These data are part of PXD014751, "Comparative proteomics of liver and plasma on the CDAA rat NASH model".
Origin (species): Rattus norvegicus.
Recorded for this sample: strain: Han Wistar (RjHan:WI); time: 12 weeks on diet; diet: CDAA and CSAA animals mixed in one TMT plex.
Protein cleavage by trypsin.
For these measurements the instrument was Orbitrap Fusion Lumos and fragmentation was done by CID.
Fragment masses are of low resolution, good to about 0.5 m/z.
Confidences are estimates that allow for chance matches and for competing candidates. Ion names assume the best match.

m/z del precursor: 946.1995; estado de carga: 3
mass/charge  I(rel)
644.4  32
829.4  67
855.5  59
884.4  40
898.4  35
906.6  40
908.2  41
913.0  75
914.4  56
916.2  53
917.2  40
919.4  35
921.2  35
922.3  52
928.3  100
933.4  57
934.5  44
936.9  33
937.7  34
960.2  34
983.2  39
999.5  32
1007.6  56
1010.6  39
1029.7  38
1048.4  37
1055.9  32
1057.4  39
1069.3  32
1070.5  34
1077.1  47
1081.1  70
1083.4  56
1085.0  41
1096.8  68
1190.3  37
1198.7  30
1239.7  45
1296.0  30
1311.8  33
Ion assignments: y6 (644.4); y9 +LEL (999.5); y16 2+ (884.4); y19 2+ +C(cam)QL (1085.0); b6 (829.4); b8 +QL (1070.5); b9 +Q (1198.7); b10 +L (1311.8); b14 2+ (855.5); b20 2+ (1190.3); b21 2+ +V (1239.7)
Peptide call: (tmt)-LLAAAC(cam)QLQLNGNLQLELGEVLAR 90%
Monoisotopic mass: 2835.5843 Da | Share of listed intensity explained: 25% | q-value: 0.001 | Protein match: Fatty acid synthase (Fasn, P12785) | Protein positions: 1176-1199 | Species: Rattus norvegicus | Precursor neutral mass: 2835.577 Da